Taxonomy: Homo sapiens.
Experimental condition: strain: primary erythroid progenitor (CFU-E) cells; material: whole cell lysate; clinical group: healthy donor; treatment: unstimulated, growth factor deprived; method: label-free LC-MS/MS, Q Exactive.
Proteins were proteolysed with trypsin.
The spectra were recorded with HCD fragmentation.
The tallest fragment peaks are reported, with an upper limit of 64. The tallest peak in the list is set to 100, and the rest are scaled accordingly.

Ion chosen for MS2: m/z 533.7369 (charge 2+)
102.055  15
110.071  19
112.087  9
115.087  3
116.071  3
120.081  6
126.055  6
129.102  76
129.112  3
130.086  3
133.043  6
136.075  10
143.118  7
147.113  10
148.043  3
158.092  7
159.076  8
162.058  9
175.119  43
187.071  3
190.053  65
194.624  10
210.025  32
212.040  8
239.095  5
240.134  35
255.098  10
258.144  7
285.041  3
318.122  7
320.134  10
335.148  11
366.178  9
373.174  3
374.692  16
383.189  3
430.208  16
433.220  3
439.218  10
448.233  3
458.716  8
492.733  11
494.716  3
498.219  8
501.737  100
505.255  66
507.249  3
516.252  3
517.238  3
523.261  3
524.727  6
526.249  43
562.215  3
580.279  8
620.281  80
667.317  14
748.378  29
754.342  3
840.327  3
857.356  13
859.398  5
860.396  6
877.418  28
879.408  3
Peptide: (ac)-M(ox)EKDGLC(cam)R
Confidence: 99%
Chemical formula: C41H71N13O16S2; Theoretical neutral mass: 1065.4583 Da; Mass error: +0.9 ppm; Intensity explained: 63%; Bond coverage: 7 of 7; Protein: Cyclin-dependent kinase 6 (CDK6, Q00534); Location: 1-8; Precursor neutral mass: 1065.459 Da
Labelled peaks:
  501.737 parent-CH4SO²⁺
  620.281 y5
  505.255 y4
  190.053 b1
  175.119 y1
  240.134 internal EK-H2O
  748.378 y6
  877.418 y7
  374.692 y6²⁺
  430.208 y7-H2O²⁺
  102.055 imm. E
  335.148 y2
  255.098 b2-CH4SO
  439.218 y7²⁺
  112.087 imm. R-NH3
  366.178 y6-NH3²⁺
  162.058 a1
  498.219 b4-CH4SO
  318.122 y2-NH3
  258.144 internal EK
  158.092 y1-NH3
  133.043 imm. C(cam)
  860.396 y7-NH3
  524.727 parent-H2O²⁺
  373.174 internal EKD
  383.189 b3-CH4SO
  448.233 y3
  562.215 b4
  129.112 imm. R